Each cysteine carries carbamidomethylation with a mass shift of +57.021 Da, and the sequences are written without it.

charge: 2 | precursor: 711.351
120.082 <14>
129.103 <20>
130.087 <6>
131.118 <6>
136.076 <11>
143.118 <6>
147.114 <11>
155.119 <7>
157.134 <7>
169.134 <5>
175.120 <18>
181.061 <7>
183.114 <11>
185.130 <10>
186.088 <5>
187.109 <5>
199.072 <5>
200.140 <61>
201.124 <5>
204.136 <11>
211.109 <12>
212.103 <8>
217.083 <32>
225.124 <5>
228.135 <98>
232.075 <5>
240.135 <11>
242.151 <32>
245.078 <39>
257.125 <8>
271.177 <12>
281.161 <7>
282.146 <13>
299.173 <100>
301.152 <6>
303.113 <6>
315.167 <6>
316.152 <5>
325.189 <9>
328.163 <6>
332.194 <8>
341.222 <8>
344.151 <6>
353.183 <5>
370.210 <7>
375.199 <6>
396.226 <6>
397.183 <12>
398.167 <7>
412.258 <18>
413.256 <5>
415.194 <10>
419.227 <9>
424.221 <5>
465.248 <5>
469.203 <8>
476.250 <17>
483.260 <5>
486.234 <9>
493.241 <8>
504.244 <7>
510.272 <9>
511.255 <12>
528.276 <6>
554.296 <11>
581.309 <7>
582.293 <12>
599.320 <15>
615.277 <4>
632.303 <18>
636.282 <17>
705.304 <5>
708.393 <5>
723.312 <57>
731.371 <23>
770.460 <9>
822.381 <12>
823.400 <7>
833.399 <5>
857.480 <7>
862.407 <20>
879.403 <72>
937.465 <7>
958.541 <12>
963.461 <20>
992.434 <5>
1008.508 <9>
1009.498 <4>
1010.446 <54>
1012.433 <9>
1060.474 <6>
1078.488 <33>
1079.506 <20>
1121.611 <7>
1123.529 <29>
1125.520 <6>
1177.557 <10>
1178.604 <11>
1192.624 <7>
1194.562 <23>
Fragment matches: 129.103: y1-H2O | 130.087: y1-NH3 | 147.114: y1 | 157.134: internal LA-CO | 185.130: internal LA | 186.088: internal QG | 187.109: y2-NH3 | 200.140: a2 | 204.136: y2 | 211.109: b2-NH3 | 228.135: b2 | 271.177: a3 | 281.161: b3-H2O | 282.146: b3-NH3 | 299.173: b3 | 315.167: y3-NH3 | 332.194: y3 | 412.258: b4 | 419.227: y4 | 476.250: y5 | 636.282: y6 | 705.304: y7-H2O | 723.312: y7 | 822.381: y8 | 879.403: y9 | 992.434: y10-H2O | 1010.446: y10 | 1123.529: y11 | 1194.562: y12
Proposed peptide: NLALMGVSCGSQGK (confidence 99%)
PTMs: only the fixed ones
Chemical formula: C57H100N18O20S2
Monoisotopic mass: 1420.6803 Da
Share of listed intensity explained: 50%
Cleavages seen: 12 of 13
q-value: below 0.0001
Order not fixed by the main ion series: N1-L2

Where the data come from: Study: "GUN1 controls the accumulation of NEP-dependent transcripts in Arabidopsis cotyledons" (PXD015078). Species sampled: Arabidopsis thaliana. Experimental condition: strain: Col-0; genotype: wild type; material: seedlings (cotyledons); treatment: none (no lincomycin); time: 6 days after sowing; extract: soluble protein fraction. Cleaved with trypsin. The data come from Q Exactive.